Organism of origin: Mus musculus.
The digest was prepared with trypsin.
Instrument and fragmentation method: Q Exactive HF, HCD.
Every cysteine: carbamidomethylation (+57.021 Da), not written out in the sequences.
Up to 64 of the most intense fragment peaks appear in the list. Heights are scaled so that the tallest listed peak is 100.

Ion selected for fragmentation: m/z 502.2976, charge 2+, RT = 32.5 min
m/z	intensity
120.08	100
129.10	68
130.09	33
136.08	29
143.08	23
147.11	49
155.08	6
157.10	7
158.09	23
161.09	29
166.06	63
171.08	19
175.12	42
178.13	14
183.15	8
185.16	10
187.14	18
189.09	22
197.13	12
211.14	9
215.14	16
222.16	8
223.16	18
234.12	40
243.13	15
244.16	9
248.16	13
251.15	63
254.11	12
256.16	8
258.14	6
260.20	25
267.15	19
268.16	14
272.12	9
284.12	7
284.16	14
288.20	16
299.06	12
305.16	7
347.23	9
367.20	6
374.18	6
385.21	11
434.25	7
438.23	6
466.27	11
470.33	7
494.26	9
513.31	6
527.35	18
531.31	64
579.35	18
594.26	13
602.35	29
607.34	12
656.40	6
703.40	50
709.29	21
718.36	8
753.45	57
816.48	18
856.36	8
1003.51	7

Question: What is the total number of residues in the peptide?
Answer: The peptide has 9 residues.

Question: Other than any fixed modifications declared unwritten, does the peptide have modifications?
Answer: Negative.

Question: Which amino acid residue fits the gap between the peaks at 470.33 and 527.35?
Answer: Observed 57.02, residue mass 57.02, matched to glycine (G).

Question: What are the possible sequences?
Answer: IHPEGPLLK - 0.99

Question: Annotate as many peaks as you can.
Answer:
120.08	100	?
129.10	68	y1-18
130.09	33	y1-17
136.08	29	?
143.08	23	?
147.11	49	y1
155.08	6	?
157.10	7	?
158.09	23	?
161.09	29	?
166.06	63	?
171.08	19	?
175.12	42	?
178.13	14	?
183.15	8	?
185.16	10	?
187.14	18	?
189.09	22	?
197.13	12	?
211.14	9	?
215.14	16	?
222.16	8	?
223.16	18	a2
234.12	40	?
243.13	15	?
244.16	9	?
248.16	13	?
251.15	63	b2
254.11	12	?
256.16	8	?
258.14	6	?
260.20	25	y2
267.15	19	?
268.16	14	internal GPL
272.12	9	?
284.12	7	internal PEG
284.16	14	?
288.20	16	?
299.06	12	?
305.16	7	?
347.23	9	?
367.20	6	?
374.18	6	?
385.21	11	?
434.25	7	?
438.23	6	?
466.27	11	?
470.33	7	y4
494.26	9	internal PEGPL
513.31	6	?
527.35	18	y5
531.31	64	?
579.35	18	?
594.26	13	?
602.35	29	?
607.34	12	internal PEGPLL
656.40	6	y6
703.40	50	?
709.29	21	?
718.36	8	?
753.45	57	y7
816.48	18	?
856.36	8	?
1003.51	7	?
Likely co-fragmented peptide: STLTAPSSLK/2 at m/z 502.78, with 189.09 b2, 347.23 y3, 531.31 y5, 602.35 y6, 703.40 y7, 816.48 y8